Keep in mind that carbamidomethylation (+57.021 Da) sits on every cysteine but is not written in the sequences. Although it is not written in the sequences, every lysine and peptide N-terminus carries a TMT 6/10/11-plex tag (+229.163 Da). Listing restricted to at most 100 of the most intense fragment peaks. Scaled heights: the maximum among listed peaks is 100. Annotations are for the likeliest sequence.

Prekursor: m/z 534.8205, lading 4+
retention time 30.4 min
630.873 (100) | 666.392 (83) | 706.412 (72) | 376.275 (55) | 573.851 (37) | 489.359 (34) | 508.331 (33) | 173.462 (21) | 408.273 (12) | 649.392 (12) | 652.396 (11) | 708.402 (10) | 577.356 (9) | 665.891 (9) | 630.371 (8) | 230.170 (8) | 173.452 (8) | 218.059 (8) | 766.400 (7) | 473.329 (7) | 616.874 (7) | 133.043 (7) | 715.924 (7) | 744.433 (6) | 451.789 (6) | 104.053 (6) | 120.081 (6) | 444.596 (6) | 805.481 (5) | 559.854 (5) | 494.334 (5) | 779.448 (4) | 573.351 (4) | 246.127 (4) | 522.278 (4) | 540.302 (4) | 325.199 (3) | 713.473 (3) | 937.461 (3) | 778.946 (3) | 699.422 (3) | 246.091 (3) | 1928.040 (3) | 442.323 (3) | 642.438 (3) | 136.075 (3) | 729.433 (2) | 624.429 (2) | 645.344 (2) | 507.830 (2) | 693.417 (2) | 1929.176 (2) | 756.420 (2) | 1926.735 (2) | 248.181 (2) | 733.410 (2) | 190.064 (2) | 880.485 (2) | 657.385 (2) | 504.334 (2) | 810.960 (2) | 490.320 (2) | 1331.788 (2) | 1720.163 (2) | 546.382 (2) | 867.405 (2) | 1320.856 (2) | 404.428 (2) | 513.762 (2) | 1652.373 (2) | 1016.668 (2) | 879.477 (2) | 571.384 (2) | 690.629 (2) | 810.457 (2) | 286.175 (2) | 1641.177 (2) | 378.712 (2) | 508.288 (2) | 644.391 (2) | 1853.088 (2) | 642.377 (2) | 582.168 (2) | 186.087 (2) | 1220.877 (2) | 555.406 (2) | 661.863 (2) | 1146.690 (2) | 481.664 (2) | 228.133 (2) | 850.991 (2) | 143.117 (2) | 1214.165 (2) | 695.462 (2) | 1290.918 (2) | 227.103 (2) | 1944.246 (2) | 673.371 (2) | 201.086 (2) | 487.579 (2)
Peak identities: y1 +K (376.275), y2 +L (489.359), y3 +C (649.392), y3 2+ (325.199), y4 +G (706.412), y5 +V (805.481), b3 2+ +KID (408.273), b4 2+ +S (451.789), b5 2+ +L (508.331), b6 +M (1146.690), b6 2+ (573.851), b7 2+ +N (630.873), b8 2+ +A (666.392), b9 2+ +V (715.924), b10 2+ +G (744.433), b8-H2O 2+ (657.385), int. NA (186.087), int. GC-CO (190.064), int. GC (218.059), int. AVG (228.133), int. MN (246.091), imm(M) (104.053), imm(C(cam)) (133.043), whole tag (230.170)
Sequence: KIDSLMNAVGCLK
Assignment confidence: 99%
Molecular formula: C85[13C]12H169N20[15N]3O25S2
Share of listed intensity explained: 67%
Backbone bonds with an ion: 10 of 12
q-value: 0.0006
From protein: Outer dense fiber protein 2 (ODF2, Q5BJF6)
Taxon: Homo sapiens

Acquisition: The analysed material came from Homo sapiens. The sample: material: sperm from semen; clinical group: normal. The proteins were cleaved with trypsin. These are HCD spectra acquired on Orbitrap Fusion.